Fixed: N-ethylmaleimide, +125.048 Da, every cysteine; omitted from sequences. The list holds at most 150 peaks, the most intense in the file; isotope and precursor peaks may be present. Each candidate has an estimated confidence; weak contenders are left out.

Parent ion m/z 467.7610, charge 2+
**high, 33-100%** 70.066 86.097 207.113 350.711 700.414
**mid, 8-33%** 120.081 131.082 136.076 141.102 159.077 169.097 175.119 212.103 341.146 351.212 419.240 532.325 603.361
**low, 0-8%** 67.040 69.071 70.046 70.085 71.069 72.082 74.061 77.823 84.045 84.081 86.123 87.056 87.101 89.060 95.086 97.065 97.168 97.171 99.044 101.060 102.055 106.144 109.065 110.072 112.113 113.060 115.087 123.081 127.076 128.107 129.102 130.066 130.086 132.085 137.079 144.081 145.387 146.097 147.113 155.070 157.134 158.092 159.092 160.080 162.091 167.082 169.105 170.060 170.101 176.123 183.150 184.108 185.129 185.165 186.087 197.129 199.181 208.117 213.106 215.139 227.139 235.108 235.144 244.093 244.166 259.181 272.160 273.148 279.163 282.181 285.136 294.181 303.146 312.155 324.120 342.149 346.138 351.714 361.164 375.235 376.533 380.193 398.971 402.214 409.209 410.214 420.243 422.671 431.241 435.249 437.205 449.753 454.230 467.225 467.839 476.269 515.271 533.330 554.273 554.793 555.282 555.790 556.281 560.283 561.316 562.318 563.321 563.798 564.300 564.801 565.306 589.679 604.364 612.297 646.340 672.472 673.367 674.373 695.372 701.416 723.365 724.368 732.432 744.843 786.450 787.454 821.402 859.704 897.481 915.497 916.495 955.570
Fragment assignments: 70.066 imm(P), 71.069 imm(P) 13C, 86.097 imm(L/I), 87.101 imm(L/I) 13C, 120.081 imm(F), 141.102 PA-CO internal, 157.134 AL-CO internal, 158.092 y1-NH3, 169.097 PA internal, 170.101 PA internal 13C, 175.119 y1, 176.123 y1 13C, 185.129 AL internal, 207.113 a2, 208.117 a2 13C, 235.108 b2, 282.181 PAL internal, 350.711 y6++, 351.212 y6++ 13C, 351.714 y6++ 13C2, 402.214 y3-NH3, 419.240 y3, 420.243 y3 13C, 532.325 y4, 533.330 y4 13C, 603.361 y5, 604.364 y5 13C, 700.414 y6, 701.416 y6 13C
Top candidate: SFPALPFR
Confidence in the match: 0.98
Other candidates: none close
Modified residues: none | Elemental formula: C46H67N11O10 | Precursor error: +0.2 ppm | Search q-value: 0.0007
Probable co-eluting peptide: SAIPNEILEHFK, 3+, precursor 466.59. Ions: 147.113 y1, 159.077 b2, 272.160 b3, 294.181 y2, 431.241 y3, 560.283 y4, 612.297 b6, 673.367 y5, 786.450 y6, 915.497 y7

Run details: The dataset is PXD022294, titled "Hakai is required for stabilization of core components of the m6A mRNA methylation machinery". The biological source of the sample is Drosophila melanogaster. Proteins were digested with trypsin. Setup: Q Exactive Plus, HCD.